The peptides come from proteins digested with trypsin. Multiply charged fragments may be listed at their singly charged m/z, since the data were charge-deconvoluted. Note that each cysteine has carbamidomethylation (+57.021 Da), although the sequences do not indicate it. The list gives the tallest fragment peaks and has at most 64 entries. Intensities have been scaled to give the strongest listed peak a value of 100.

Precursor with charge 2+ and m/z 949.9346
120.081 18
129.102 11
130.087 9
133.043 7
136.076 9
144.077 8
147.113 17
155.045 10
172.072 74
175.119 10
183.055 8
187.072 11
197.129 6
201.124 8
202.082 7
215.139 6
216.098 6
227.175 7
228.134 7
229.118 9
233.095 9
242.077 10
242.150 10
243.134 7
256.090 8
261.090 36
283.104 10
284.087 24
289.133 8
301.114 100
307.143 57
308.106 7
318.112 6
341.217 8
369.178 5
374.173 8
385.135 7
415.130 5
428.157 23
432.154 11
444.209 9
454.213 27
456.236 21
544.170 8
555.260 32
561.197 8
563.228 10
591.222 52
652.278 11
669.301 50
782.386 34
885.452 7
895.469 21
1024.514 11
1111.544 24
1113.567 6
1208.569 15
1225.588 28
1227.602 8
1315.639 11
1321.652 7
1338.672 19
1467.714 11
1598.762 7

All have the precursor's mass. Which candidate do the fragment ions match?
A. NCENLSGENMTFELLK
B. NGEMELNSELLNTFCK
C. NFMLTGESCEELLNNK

Choose B, NGEMELNSELLNTFCK.

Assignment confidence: very high
Ion assignments: 147.113: y1, 307.143: y2, 454.213: y3, 555.260: y4, 669.301: y5, 782.386: y6, 895.469: y7, 1024.514: y8, 1111.544: y9, 1225.588: y10, 1338.672: y11, 1467.714: y12, 1598.762: y13, 172.072: b2, 301.114: b3, 432.154: b4, 561.197: b5, 129.102: y1-H2O, 130.087: y1-NH3, 289.133: y2-H2O, 652.278: y5-NH3, 1208.569: y10-NH3, 1321.652: y11-NH3, 155.045: b2-NH3, 283.104: b3-H2O, 284.087: b3-NH3, 415.130: b4-NH3, 544.170: b5-NH3, 144.077: a2, 187.072: internal-GE, 202.082: internal-NS, 215.139: internal-EL-CO, 216.098: internal-NT, 227.175: internal-LL, 228.134: internal-LN, 233.095: internal-EM-CO, 243.134: internal-EL, 261.090: internal-EM, 308.106: internal-FC, 318.112: internal-GEM, 341.217: internal-LLN, 374.173: internal-MEL, 444.209: internal-ELNS, 120.081: immonium F, 133.043: immonium C(cam)